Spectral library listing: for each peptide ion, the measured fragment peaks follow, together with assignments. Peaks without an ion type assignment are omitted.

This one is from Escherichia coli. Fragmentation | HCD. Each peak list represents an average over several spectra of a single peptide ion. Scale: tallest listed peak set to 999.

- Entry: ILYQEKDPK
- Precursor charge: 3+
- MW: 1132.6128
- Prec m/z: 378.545
84.045,39 <immonium E-H2O>
84.081,210 <immonium K-NH3>
86.097,999 <immonium L/I>
101.071,38 <immonium Q>
101.108,37 <immonium K>
102.055,19 <immonium E>
129.102,275 <y1-H2O>
130.086,60 <y1-NH3>
136.076,226 <immonium Y>
147.113,172 <y1>
199.180,241 <a2>
226.155,114 <y2-H2O>
227.176,59 <b2>
240.134,39 <internal EK-H2O>
244.165,677 <y2>
249.160,60 <internal LY-CO>
258.108,18 <internal QE>
258.145,26 <internal EK>
277.154,18 <internal LY>
292.129,55 <internal YQ>
355.160,19 <internal EKD-H2O>
373.172,57 <internal EKD>
405.217,27 <internal LYQ>
421.172,29 <internal YQE>
501.229,39 <internal QEKD>
616.331,16 <y5>
744.390,21 <y6>
Match confidence: 99%